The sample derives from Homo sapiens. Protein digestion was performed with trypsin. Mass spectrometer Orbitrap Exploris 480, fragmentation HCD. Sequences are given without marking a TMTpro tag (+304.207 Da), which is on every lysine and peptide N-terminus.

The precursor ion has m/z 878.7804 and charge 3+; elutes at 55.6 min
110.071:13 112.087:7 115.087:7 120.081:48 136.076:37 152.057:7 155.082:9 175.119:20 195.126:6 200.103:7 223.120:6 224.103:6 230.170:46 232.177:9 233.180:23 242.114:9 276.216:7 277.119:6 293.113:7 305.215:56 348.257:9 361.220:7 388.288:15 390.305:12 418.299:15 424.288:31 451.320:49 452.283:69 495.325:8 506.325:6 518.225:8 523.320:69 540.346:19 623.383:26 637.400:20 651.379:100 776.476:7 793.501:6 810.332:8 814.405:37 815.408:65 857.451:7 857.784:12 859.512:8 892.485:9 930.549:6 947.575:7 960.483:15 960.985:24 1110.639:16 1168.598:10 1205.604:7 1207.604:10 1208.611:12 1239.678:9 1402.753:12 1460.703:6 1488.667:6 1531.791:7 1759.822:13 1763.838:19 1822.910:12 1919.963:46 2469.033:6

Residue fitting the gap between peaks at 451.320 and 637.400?
With a residue mass of 186.079, tryptophan (W) matches the gap of 186.080.

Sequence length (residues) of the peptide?
Residues: 16.

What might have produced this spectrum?
FAQPGSFEYEYAM[+15.9949]RWK
ID confidence: high

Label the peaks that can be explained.
112.087: R-NH3 immonium
120.081: F immonium
136.076: Y immonium
155.082: int(PG)
200.103: int(AQ)
224.103: int(PGS-H2O)
242.114: int(PGS)
277.119: int(FE)
293.113: int(EY)
305.215: whole tag
424.288: a1
451.320: y1
452.283: b1
495.325: a2
518.225: int(PGSFE)
523.320: b2
623.383: a3
637.400: y2
651.379: b3
776.476: y3-NH3
793.501: y3
857.451: prec-CH4SO^3
857.784: prec-CH4SO^3+i
892.485: b6
947.575: y5-CH4SO
1110.639: y6-CH4SO
1168.598: b8
1239.678: y7-CH4SO
1402.753: y8-CH4SO
1460.703: b10
1531.791: y9-CH4SO
1822.910: y12-CH4SO
1919.963: y13-CH4SO

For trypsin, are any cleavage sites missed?
It contains 1, located after R14.

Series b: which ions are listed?
b1, b2, b3, b6, b8 and b10.